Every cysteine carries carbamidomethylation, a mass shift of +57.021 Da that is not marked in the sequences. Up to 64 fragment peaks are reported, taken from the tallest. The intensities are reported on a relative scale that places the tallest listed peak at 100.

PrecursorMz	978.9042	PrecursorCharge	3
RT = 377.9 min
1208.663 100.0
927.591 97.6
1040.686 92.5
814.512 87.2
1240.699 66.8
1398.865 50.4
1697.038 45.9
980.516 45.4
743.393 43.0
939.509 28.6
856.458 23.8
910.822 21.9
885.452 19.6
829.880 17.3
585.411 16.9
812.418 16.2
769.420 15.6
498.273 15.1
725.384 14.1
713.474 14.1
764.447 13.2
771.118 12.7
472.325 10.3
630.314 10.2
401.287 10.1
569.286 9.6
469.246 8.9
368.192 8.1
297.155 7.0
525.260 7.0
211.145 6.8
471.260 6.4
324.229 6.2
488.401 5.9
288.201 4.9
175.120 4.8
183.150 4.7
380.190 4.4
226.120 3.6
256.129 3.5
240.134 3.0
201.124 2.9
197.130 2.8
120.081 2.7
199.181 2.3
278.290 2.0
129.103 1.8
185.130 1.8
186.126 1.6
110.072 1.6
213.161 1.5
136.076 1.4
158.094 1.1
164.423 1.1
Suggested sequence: LGGVSTDLPVSITPQAASSLLLTQLALIR
Confidence: secure
Mods: none; Chemical formula: C131H228N34O41; Calculated monoisotopic mass: 2933.6801 Da; Intensity explained: 59%; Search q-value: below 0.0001; From protein: Uncharacterized protein (BN1205_015275, V5BMY4); Protein positions: 754-782; Organism: Toxoplasma gondii; Order not fixed by the main ion series: L1-D7, P9-V10, S11-T13, P14-A16, A17-L20
Annotated peaks: {"158.094": "y1-NH3", "175.120": "y1", "183.150": "internal-LP-CO", "185.130": "internal-LA", "197.130": "internal-PV", "201.124": "internal-SI", "211.145": "internal-LP", "226.120": "internal-PQ", "288.201": "y2", "297.155": "internal-PQA", "368.192": "internal-PQAA", "401.287": "y3", "472.325": "y4", "585.411": "y5", "630.314": "b7", "713.474": "y6", "725.384": "b8-H2O", "743.393": "b8", "814.512": "y7", "927.591": "y8", "939.509": "b10", "1040.686": "y9", "1240.699": "b13", "1398.865": "y13"}

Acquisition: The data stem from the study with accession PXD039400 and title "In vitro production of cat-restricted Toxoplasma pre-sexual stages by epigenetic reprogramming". Species listed for the study: Homo sapiens and Toxoplasma gondii RH. The sample: strain: RH AP2XII-1 mAID / AP2XI-2 mAID; material: infected human foreskin fibroblast cells; genotype: AP2XII-1 and AP2XI-2 conditional double knockdown (auxin-inducible degron); treatment: indole-3-acetic acid (AP2 depletion); time: 48 h; medium: DMEM with 10% fetal bovine serum. Digested with trypsin. The instrument was Q Exactive HF.